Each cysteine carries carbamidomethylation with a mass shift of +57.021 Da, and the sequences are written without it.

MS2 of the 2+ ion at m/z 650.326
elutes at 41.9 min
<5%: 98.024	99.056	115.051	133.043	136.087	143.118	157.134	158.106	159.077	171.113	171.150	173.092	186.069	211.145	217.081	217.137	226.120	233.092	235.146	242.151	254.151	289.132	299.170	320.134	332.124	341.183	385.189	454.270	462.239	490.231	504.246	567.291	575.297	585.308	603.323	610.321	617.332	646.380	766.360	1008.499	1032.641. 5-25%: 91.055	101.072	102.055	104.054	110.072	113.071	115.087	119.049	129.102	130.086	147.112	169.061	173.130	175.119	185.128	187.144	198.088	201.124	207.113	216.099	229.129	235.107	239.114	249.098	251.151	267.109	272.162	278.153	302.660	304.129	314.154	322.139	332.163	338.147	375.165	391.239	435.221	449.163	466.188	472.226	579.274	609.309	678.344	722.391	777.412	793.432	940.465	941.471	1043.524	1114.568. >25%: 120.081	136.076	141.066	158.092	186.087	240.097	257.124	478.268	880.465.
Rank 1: NAAYSALMSLMK (99%)
Chemical formula: C56H94N14O17S2
Explained intensity: 64%
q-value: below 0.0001
From protein: Importin subunit beta 1 (EmuJ_000807600, A0A068Y6U9)
Location: 531-542
Taxon: Echinococcus multilocularis
Measured neutral mass: 1298.637 Da
Residues whose order the peaks leave open: N1-A2
What each peak is:
y1: 147.112
y2: 278.153
y3: 391.239
y4: 478.268
y5: 609.309
y6: 722.391
y7: 793.432
y8: 880.465
y9: 1043.524
y10: 1114.568
b2: 186.087
b3: 257.124
y1-H2O: 129.102
y1-NH3: 130.086
b2-NH3: 169.061
b3-H2O: 239.114
b3-NH3: 240.097
a2: 158.092
a3: 229.129
internal-SA-H2O: 141.066
internal-AL-CO: 157.134
internal-SA: 159.077
internal-SL-CO: 173.130
internal-AL: 185.128
internal-SL: 201.124
internal-AY-CO: 207.113
internal-AY: 235.107
internal-SAL-H2O: 254.151
internal-SAL: 272.162
internal-AYS-H2O: 304.129
internal-LMS-H2O: 314.154
internal-AYS: 322.139
internal-LMS: 332.163
internal-YSAL: 435.221
immonium M: 104.054
immonium Y: 136.076

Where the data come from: This one is from Echinococcus multilocularis. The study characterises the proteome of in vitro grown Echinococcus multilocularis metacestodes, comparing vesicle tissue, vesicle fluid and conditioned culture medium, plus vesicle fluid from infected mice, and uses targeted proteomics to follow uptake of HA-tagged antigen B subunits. The sample: material: metacestode vesicle tissue; method: nanoLC C18, Q Exactive, data-dependent label-free. Digestion: trypsin. Peptide fragmentation: HCD.